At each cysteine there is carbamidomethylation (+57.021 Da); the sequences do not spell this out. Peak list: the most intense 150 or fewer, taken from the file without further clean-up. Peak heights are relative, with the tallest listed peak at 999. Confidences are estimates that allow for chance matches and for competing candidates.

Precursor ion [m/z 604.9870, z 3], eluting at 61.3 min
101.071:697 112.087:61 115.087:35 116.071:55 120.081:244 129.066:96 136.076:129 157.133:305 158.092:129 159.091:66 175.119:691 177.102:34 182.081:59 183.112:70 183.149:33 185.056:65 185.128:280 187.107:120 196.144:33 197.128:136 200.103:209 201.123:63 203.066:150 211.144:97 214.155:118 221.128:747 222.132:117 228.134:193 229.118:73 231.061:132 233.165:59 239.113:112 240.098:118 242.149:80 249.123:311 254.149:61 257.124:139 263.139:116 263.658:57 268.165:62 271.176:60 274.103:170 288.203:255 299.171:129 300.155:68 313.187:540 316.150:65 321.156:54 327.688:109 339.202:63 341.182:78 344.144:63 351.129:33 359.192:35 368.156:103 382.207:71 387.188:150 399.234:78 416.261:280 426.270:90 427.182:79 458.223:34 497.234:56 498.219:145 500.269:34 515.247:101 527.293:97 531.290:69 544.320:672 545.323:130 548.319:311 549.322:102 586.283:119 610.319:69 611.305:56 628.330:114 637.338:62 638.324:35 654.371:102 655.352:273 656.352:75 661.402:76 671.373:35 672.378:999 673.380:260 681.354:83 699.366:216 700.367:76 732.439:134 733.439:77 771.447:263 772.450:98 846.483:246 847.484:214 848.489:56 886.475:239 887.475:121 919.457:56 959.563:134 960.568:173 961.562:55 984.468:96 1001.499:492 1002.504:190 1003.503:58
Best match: IAQLSDAIDDVQQQLR
How sure: confident, 99%
Chemical formula: C76H129N23O28
Theoretical neutral mass: 1811.9377 Da
Precursor mass error: +0.8 ppm
Backbone bonds with an ion: 13 of 15
Observed mass: 1811.939 Da
Stretches of unproven order: I1-A2, S5-D6
Annotation: y5 672.378 | Q immonium 101.071 | y1 175.119 | y4 544.320 | b3 313.187 | y8 1001.499 | a2 157.133 | b2 185.128 | y3 416.261 | y5-NH3 655.352 | y6 771.447 | y5 M+1 673.380 | y2 288.203 | y7 886.475 | b7 699.366 | int(AQ) 200.103 | int(VQ) 228.134 | y8 M+1 1002.504 | int(SDA) 274.103 | int(LSDA) 387.188 | int(SD) 203.066 | int(QQ) 257.124 | int(DD) 231.061 | y4 M+1 545.323 | y1-NH3 158.092 | y7 M+1 887.475 | int(QL-CO) 214.155 | b6 628.330 | y6 M+1 772.450 | y4-NH3 527.293 | y8-NH3 984.468 | b4 426.270 | b7-H2O 681.354 | int(QL) 242.149 | y3-NH3 399.234 | b7 M+1 700.367 | y5-NH3 M+1 656.352 | int(ID) 229.118 | int(LS-H2O) 183.112 | b6-H2O 610.319 | int(DAI) 300.155 | int(SD-H2O) 185.056 | int(LSD) 316.150 | int(IDD) 344.144 | int(LS) 201.123 | R-NH3 immonium 112.087 | y2-NH3 271.176 | y8 M+2 1003.503 | b6-NH3 611.305 | a7 671.373
Probably mixed in: TFINALPIYR (2+), giving b2 249.123 | y4 548.319 | y5 661.402 | y6 732.439 | y7 846.483 | y8 959.563

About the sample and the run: Organism of origin: Synechococcus elongatus PCC 7942 = FACHB-805. Experimental condition: strain: PCC 7942; material: isolated thylakoid membranes; genotype: wild type; medium: BG11; treatment: growth light (40 µmol photons m-2 s-1); time: 14 days. Proteins were proteolysed with trypsin. The instrument was Q Exactive.